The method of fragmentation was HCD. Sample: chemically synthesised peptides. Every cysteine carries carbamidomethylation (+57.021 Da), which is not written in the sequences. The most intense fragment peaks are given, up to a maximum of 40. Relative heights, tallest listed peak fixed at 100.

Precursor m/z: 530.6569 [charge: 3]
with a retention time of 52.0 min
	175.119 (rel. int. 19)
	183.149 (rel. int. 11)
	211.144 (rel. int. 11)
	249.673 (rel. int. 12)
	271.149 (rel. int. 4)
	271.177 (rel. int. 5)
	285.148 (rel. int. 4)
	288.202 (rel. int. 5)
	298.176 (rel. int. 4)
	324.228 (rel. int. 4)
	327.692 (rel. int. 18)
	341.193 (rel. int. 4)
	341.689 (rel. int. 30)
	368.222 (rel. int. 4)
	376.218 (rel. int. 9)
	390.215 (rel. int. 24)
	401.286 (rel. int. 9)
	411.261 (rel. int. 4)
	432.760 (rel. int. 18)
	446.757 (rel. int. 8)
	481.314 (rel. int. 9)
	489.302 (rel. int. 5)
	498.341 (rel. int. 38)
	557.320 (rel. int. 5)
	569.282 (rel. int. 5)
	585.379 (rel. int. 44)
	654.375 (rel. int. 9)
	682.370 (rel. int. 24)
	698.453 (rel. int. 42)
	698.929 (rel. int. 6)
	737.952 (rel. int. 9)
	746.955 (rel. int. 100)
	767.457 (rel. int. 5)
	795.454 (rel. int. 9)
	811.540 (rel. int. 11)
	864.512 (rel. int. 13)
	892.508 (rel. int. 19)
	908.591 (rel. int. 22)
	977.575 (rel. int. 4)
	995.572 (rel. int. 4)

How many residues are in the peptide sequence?
14 residues in total.

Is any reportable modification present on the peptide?
Modifications to report: none.

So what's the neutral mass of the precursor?
Taking the proton mass 1.00728 off the m/z and then multiplying by 3 gives 1588.949 Da.

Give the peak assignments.
y1 at 175.119, y2 at 288.202, y3 at 401.286, y4 at 498.341, y4^2+ at 249.673, y6 at 698.453, y7 at 811.540, y8 at 908.591, y13^2+ at 746.955, b5 at 569.282, b5^2+ at 285.148, b6 at 682.370, b6^2+ at 341.689, b7^2+ at 390.215, b8 at 892.508, b8^2+ at 446.757, y2-NH3 at 271.177, y4-NH3 at 481.314, y13-H2O^2+ at 737.952, a6 at 654.375, a8 at 864.512, LP-CO internal at 183.149, LP internal at 211.144, LSP internal at 298.176, LPL internal at 324.228, PSR internal at 341.193, PLLS internal at 411.261

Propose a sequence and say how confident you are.
  PPSRMLPLLSPLLR (confidence 0.99)

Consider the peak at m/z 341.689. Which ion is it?
Identity of m/z 341.689: b6^2+ - the first 6 residues (PPSRML), charge 2+.

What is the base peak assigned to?
m/z 746.955 is due to y13^2+, that is, the last 13 residues (PSRMLPLLSPLLR), charge 2+.

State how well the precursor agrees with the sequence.
The m/z should be 530.6568 in theory, so the error is +0.1 ppm.